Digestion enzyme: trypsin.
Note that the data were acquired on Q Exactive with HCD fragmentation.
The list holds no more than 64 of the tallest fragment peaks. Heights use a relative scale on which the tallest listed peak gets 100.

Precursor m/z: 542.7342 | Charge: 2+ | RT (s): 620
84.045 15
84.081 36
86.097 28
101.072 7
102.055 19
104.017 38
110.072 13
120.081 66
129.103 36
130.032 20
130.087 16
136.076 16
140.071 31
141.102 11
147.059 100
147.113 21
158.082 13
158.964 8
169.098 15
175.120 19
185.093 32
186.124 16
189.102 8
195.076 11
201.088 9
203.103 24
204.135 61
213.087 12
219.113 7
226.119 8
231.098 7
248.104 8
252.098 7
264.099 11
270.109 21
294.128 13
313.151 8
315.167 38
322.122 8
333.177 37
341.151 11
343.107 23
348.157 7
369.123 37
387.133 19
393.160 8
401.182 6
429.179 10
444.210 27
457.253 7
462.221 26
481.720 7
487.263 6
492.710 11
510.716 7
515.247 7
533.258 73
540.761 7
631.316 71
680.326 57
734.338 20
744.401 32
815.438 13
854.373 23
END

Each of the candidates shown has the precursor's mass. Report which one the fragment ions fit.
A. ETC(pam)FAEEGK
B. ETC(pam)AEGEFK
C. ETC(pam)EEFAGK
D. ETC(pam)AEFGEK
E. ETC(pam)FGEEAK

A, namely ETC(pam)FAEEGK. Counting the matched b and y ions gives 8 for A, 4 for B, 5 for C, 5 for D and 5 for E.

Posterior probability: 99%
Peaks accounted for:
| m/z | ion |
|---|---|
| 84.045 | Imm-E-H2O |
| 84.081 | Imm-K-NH3 |
| 102.055 | a1 |
| 120.081 | Imm-F |
| 129.103 | y1-H2O |
| 130.087 | y1-NH3 |
| 147.113 | y1 |
| 186.124 | y2-H2O |
| 203.103 | a2 |
| 204.135 | y2 |
| 213.087 | b2-H2O |
| 231.098 | b2 |
| 315.167 | y3-H2O |
| 333.177 | y3 |
| 348.157 | int FAE |
| 387.133 | b3-H2O |
| 393.160 | int C(pam)FA |
| 444.210 | y4-H2O |
| 462.221 | y4 |
| 515.247 | y5-H2O |
| 533.258 | y5 |
| 680.326 | y6 |
| 854.373 | y7 |